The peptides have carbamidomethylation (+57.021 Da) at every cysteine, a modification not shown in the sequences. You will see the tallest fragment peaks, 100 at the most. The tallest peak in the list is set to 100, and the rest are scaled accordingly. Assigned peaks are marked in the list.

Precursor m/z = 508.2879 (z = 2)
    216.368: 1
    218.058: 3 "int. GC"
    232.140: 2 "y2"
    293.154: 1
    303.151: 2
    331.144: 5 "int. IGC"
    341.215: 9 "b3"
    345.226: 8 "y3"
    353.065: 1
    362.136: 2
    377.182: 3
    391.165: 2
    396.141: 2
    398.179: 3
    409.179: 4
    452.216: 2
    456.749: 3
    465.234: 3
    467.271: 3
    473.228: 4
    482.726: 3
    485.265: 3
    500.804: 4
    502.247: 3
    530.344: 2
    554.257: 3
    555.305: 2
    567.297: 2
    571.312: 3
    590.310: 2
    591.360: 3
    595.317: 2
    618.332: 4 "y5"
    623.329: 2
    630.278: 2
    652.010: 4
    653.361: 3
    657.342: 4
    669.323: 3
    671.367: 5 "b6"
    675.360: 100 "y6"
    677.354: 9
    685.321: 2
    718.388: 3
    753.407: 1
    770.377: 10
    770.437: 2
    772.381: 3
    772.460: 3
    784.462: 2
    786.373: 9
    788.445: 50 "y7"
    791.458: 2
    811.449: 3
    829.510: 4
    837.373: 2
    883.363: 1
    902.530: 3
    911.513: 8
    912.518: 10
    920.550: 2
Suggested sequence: NLIGCIIGR
Estimated confidence: fairly high
Not ruled out: none
Modifications: only the fixed ones
Molecular formula: C43H78N14O12S
Calculated mass: 1014.5644 Da
Intensity explained: 53%
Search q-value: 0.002
Source protein: Poly(rC)-binding protein 1 (PCBP1, Q15365)
Position in protein: 289-297
Taxon: Homo sapiens
Measured neutral mass: 1014.561 Da
Specificity: one end was not made by the enzyme

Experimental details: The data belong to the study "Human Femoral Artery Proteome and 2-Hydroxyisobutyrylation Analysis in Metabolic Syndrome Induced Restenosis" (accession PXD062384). Species: Homo sapiens. Proteins were subjected to digestion with trypsin. Instrument of acquisition: timsTOF Pro. Fragments with a clear isotope pattern were recalculated as singly charged ions.